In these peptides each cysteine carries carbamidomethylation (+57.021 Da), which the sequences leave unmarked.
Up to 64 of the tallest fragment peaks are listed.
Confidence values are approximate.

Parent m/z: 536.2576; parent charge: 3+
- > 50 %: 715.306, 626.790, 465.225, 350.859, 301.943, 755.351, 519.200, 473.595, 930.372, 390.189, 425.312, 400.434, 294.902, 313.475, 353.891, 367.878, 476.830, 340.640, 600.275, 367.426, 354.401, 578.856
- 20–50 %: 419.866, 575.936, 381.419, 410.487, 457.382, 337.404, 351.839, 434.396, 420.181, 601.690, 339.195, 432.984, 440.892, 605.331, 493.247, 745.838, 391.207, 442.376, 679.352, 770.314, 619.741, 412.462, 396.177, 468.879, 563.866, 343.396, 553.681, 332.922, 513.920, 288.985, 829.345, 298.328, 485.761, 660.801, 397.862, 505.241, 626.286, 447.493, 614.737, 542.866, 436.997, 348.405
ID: VGAQHALTNDYFDR, probability 90%
Modified residues: none | Formula: C70H103N21O23 | Theoretical neutral mass: 1605.7536 Da | Cleavages seen: 6 of 13 | Protein match: Putative pyruvate, phosphate dikinase regulatory protein (CC_0001, Q9AC59) | Residues: 148-161 | Taxon: Caulobacter vibrioides | Order taken from the database: V1-Q4, A6-L7, Y11-R14
Matched peaks: 339.195: b7^2, 420.181: y3-17, 493.247: b5, 600.275: y4, 626.286: y10^2, 715.306: y5, 745.838: y13-17^2, 829.345: y6

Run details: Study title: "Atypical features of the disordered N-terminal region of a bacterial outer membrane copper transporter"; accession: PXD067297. Taxon: Caulobacter vibrioides NA1000. Caulobacter vibrioides strains with mutated or truncated PcoB (outer membrane copper transporter) and PcoA were compared by proteomics of periplasmic/outer membrane fractions. The study asks how the PcoB N-terminal domain affects PcoA and PcoB abundance and stability. Sample conditions: strain: NA1000; medium: PYE. Digestion of the proteins employed trypsin. Mass spectrometer used: timsTOF Pro.